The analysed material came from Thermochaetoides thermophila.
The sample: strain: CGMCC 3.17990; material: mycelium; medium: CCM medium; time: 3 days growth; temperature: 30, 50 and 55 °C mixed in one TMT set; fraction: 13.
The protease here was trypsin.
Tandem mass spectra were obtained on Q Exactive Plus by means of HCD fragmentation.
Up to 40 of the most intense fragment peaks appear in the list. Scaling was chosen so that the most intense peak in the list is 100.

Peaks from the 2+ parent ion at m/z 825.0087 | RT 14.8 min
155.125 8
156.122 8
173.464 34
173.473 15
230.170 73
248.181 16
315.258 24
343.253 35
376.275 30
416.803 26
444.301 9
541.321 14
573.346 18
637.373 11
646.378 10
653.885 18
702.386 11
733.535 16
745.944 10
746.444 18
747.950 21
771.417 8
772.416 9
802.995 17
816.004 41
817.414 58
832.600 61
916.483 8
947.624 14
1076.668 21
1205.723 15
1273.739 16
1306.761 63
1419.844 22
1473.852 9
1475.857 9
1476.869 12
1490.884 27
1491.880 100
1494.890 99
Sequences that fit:
- (tmt)-ITEEDVK(tmt)K(tmt) (99%)
Precursor mass error: +0.8 ppm
Bond coverage: 7 of 7
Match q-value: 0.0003
From protein: Dihydrolipoyllysine-residue acetyltransferase component of pyruvate dehydrogenase complex, mitochondrial (CTHT_0032020, G0S4X6)
Location: 205-212
Protein's organism: Chaetomium thermophilum
Stretches of unproven order: none
Peak identities:
mz,ion
230.17,tag ion
1306.76,y7
832.60,y3
817.41,b5
816.00,prec-H2O(2+)
343.25,b1
376.28,y1
315.26,a1
1076.67,y5
653.89,y7(2+)
573.35,b3
733.54,y2
1273.74,b7
1205.72,y6
947.62,y4
702.39,b4
637.37,b7(2+)
444.30,b2
916.48,b6